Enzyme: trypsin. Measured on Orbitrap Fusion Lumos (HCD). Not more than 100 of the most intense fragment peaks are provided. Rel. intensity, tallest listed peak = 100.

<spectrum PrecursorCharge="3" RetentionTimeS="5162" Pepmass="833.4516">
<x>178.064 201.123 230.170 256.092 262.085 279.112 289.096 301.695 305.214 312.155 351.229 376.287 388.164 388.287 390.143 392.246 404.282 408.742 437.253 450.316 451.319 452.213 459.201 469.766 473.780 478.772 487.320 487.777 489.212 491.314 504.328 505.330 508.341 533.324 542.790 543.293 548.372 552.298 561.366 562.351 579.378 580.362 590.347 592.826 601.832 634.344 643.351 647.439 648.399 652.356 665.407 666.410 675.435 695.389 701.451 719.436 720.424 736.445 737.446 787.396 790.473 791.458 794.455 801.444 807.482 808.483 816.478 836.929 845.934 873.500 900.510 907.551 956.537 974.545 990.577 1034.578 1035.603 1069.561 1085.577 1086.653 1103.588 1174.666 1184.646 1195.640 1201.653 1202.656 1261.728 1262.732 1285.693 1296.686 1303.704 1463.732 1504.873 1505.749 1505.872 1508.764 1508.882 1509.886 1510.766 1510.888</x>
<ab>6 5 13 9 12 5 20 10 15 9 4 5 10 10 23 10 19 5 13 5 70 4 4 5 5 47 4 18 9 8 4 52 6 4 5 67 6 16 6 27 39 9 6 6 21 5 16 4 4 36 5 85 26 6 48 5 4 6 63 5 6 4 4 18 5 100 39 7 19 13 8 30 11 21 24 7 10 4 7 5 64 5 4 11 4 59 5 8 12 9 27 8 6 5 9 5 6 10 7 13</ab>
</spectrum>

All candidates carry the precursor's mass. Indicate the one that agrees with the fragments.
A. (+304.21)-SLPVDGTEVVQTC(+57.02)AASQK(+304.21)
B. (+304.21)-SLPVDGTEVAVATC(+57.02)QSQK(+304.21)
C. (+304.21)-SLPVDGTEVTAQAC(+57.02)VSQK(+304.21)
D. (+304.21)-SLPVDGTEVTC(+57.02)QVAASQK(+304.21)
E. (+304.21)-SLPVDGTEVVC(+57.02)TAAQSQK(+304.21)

D, which is (+304.21)-SLPVDGTEVTC(+57.02)QVAASQK(+304.21).

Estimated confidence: secure
Fragment matches:
m/z 201.123: int. VT
m/z 262.085: int. TC(+57.02)
m/z 289.096: int. C(+57.02)Q
m/z 305.214: intact tag
m/z 312.155: int. PVD
m/z 388.164: int. C(+57.02)QV
m/z 390.143: int. TC(+57.02)Q
m/z 392.246: b1
m/z 451.319: y1
m/z 459.201: int. C(+57.02)QVA
m/z 487.320: b2-H2O
m/z 489.212: int. VTC(+57.02)Q
m/z 505.330: b2
m/z 561.366: y2-H2O
m/z 562.351: y2-NH3
m/z 579.378: y2
m/z 648.399: y3-H2O
m/z 666.410: y3
m/z 701.451: b4
m/z 719.436: y4-H2O
m/z 720.424: y4-NH3
m/z 737.446: y4
m/z 790.473: y5-H2O
m/z 791.458: y5-NH3
m/z 808.483: y5
m/z 816.478: b5
m/z 873.500: b6
m/z 907.551: y6
m/z 956.537: b7-H2O
m/z 974.545: b7
m/z 1035.603: y7
m/z 1085.577: b8-H2O
m/z 1103.588: b8
m/z 1174.666: a9
m/z 1184.646: b9-H2O
m/z 1195.640: y8
m/z 1202.656: b9
m/z 1285.693: b10-H2O
m/z 1296.686: y9
m/z 1303.704: b10
m/z 1463.732: b11